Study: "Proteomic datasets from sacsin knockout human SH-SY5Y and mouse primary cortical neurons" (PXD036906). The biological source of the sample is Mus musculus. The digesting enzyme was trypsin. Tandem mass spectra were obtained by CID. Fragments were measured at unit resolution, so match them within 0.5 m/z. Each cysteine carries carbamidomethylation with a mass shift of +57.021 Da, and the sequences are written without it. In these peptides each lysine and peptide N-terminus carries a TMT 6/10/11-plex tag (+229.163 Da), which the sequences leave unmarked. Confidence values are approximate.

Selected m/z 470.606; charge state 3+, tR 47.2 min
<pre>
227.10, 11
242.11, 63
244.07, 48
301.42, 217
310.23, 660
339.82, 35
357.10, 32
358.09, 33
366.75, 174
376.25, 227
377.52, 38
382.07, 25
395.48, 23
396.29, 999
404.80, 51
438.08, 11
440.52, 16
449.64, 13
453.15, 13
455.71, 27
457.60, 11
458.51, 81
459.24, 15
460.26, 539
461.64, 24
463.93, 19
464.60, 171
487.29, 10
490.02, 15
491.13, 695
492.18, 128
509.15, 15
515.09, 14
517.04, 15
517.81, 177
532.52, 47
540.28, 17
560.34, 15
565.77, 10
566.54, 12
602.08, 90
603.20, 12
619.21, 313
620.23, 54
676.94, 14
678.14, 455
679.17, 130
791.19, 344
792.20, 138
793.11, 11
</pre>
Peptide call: VEGYIQDK
Confidence: high
Elemental formula: C58[13C]8H106N12[15N]2O19; Precursor neutral mass: 1408.796 Da
Peak labels:
<pre>
227.10, 11 (unassigned)
242.11, 63 (unassigned)
244.07, 48 (unassigned)
301.42, 217 (unassigned)
310.23, 660 (y3++)
339.82, 35 (b4++)
357.10, 32 (unassigned)
358.09, 33 (unassigned)
366.75, 174 (y4++)
376.25, 227 (y1+)
377.52, 38 (unassigned)
382.07, 25 (unassigned)
395.48, 23 (unassigned)
396.29, 999 (b5++)
404.80, 51 (unassigned)
438.08, 11 (unassigned)
440.52, 16 (unassigned)
449.64, 13 (unassigned)
453.15, 13 (unassigned)
455.71, 27 (unassigned)
457.60, 11 (unassigned)
458.51, 81 (unassigned)
459.24, 15 (unassigned)
460.26, 539 (b6++)
461.64, 24 (unassigned)
463.93, 19 (unassigned)
464.60, 171 (p-H2O+++)
487.29, 10 (unassigned)
490.02, 15 (unassigned)
491.13, 695 (y2+)
492.18, 128 (y2+ iso1)
509.15, 15 (unassigned)
515.09, 14 (unassigned)
517.04, 15 (unassigned)
517.81, 177 (b7++)
532.52, 47 (unassigned)
540.28, 17 (unassigned)
560.34, 15 (unassigned)
565.77, 10 (unassigned)
566.54, 12 (unassigned)
602.08, 90 (y3-NH3+)
603.20, 12 (y3-NH3+ iso1)
619.21, 313 (y3+)
620.23, 54 (y3+ iso1)
676.94, 14 (unassigned)
678.14, 455 (b4+)
679.17, 130 (b4+ iso1)
791.19, 344 (b5+)
792.20, 138 (b5+ iso1)
793.11, 11 (unassigned)
</pre>